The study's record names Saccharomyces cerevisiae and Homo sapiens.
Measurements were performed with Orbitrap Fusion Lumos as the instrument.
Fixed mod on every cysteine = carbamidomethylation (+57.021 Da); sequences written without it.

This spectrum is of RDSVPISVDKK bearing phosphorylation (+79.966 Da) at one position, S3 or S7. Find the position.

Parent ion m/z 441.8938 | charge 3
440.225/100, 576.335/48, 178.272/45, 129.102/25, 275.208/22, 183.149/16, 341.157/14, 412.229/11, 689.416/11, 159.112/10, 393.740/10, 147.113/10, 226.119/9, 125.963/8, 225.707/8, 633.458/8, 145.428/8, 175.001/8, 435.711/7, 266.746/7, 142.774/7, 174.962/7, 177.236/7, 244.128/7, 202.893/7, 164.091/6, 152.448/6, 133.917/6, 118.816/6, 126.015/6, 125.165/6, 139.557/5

The modification sits at S3, so the peptide is RDS(ph)VPISVDKK. S3, not S7, is consistent with y7++ at 393.740, y5 at 576.335 and y6 at 689.416.

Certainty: confident, 99%
Identified fragments: y1-H2O = 129.102 | y1 = 147.113 | internal-DK = 244.128 | y2 = 275.208 | b3-H3PO4 = 341.157 | y7++ = 393.740 | b4-H3PO4 = 440.225 | y5 = 576.335 | y6 = 689.416